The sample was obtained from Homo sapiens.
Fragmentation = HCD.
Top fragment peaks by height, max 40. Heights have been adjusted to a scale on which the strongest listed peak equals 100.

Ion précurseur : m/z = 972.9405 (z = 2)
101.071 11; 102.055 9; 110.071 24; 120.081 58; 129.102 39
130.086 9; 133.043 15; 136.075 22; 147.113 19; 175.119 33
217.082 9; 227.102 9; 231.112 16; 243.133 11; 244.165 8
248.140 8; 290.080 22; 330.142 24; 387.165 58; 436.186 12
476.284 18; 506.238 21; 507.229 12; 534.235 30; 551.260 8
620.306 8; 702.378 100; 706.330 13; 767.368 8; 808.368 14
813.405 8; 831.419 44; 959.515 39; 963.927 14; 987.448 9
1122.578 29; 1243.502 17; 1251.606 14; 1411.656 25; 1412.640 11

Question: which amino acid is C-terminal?
R, arginine.

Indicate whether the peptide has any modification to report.
Yes, as follows: cyclisation to pyroglutamate on the N-terminus and carbamidomethylation on C6.

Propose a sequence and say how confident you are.
(-17.03)-QAFGFC(+57.02)EYKEPESTLR
Match confidence: 99%

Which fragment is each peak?
- y6+, 702.378
- imm(F), 120.081
- b4+, 387.165
- y7+, 831.419
- y8+, 959.515
- y1+, 175.119
- b5+, 534.235
- y9+, 1122.578
- y11+, 1411.656
- b3+, 330.142
- imm(Y), 136.075
- int. C(+57.02)E, 290.080
- a5+, 506.238
- y4+, 476.284
- b10+, 1243.502
- imm(C(cam)), 133.043
- y10+, 1251.606
- y13++, 808.368
- precursor-H2O++, 963.927
- y11++, 706.330
- imm(Q), 101.071
- int. ES, 217.082
- imm(E), 102.055
- int. EP, 227.102
- y7-H2O+, 813.405